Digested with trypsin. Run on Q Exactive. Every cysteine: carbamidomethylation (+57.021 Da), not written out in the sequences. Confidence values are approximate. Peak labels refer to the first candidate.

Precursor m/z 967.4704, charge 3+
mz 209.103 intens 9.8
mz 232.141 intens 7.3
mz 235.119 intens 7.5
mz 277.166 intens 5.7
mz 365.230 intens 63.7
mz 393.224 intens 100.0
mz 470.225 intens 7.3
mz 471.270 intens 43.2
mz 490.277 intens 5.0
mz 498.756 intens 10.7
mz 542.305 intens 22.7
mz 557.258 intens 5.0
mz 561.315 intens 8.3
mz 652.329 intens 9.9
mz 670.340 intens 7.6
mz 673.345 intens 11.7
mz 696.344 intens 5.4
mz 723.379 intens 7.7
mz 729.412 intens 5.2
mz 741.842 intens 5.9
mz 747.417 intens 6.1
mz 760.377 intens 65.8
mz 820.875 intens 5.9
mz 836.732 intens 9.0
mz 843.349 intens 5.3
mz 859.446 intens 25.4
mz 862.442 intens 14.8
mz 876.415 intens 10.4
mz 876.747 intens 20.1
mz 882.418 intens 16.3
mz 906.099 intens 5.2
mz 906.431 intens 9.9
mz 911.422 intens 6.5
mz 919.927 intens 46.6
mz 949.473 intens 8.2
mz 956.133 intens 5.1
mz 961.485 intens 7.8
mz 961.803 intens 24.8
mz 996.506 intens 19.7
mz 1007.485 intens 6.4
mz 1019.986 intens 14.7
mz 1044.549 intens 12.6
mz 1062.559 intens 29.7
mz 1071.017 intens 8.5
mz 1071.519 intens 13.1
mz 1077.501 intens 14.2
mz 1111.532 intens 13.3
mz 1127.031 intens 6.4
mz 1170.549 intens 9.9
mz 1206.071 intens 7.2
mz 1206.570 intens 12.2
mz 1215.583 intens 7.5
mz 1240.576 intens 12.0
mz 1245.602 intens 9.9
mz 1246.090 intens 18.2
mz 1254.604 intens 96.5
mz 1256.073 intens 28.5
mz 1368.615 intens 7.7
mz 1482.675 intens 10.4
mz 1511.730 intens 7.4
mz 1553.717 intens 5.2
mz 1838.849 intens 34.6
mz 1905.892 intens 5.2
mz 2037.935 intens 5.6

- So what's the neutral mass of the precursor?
  The calculation (m/z − 1.00728) × 3 returns 2899.389 Da.

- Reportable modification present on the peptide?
  No, none.

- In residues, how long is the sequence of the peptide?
  It contains 29 residues.

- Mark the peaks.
  b4 = 393.224, y25++ = 1254.604, y8 = 760.377, a4 = 365.230, y18++ = 919.927, y5 = 471.270, y18 = 1838.849, b11 = 1062.559, y9 = 859.446, prec-NH3+++ = 961.803, y6 = 542.305, y10 = 996.506, y25-NH3++ = 1246.090, y26+++ = 882.418, b9 = 862.442, y20++ = 1019.986, y21++ = 1077.501, y11 = 1111.532, b21++ iso1 = 1071.519, b11-H2O = 1044.549, b24-H2O++ = 1206.570, y12 = 1240.576, y7 = 673.345, y10++ = 498.756, y14 = 1482.675, y27+++ iso1 = 906.431, y23++ = 1170.549, int. AH = 209.103, b21++ = 1071.017, b6 = 561.315, b10 = 949.473, int. HP = 235.119, b24++ = 1215.583, y2 = 232.141, int. PASVD = 470.225, y24++ = 1206.071, y18-NH3++ = 911.422, y22++ = 1127.031, b8 = 747.417, y16++ = 820.875, y14++ = 741.842, y27+++ = 906.099, b8-H2O = 729.412, y15 = 1553.717, int. PASVDS = 557.258, b5 = 490.277

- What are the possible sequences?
  1) ALAHPASVDSLPTSANQEDHVSMAPAAGR: confident, 99%